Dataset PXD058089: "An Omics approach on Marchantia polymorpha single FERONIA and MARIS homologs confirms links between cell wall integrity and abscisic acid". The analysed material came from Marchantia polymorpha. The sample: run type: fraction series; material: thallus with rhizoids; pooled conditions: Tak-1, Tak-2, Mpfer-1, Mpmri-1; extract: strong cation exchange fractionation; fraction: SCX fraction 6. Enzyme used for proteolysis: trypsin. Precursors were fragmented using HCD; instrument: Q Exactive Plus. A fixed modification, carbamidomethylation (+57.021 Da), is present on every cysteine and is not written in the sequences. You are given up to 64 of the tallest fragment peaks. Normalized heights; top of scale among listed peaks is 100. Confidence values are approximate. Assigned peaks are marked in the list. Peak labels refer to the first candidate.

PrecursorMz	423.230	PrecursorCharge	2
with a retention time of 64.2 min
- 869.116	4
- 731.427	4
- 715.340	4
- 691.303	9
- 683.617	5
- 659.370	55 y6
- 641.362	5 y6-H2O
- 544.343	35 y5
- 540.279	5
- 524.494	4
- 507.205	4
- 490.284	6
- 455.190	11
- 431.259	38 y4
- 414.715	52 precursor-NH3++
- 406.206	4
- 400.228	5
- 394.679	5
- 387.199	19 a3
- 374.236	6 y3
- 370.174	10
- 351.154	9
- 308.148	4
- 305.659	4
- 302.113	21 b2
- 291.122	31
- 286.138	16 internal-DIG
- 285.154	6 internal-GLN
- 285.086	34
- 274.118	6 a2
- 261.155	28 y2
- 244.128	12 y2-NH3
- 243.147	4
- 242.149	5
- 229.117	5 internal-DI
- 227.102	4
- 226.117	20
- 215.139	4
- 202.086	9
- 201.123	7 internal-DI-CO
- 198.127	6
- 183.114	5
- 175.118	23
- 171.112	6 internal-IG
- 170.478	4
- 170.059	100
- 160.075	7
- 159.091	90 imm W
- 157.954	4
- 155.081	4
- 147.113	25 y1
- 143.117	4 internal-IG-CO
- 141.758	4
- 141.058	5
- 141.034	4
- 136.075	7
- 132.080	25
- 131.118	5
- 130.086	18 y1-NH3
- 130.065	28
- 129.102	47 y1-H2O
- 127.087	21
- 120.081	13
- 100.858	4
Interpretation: WDIGLNK
Conf.: 99%
Not ruled out: nothing close
Modified residues: none
Molecular formula: C39H60N10O11
Share of listed intensity explained: 51%
Backbone bonds with an ion: 6 of 6
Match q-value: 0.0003
Residues whose order the peaks leave open: none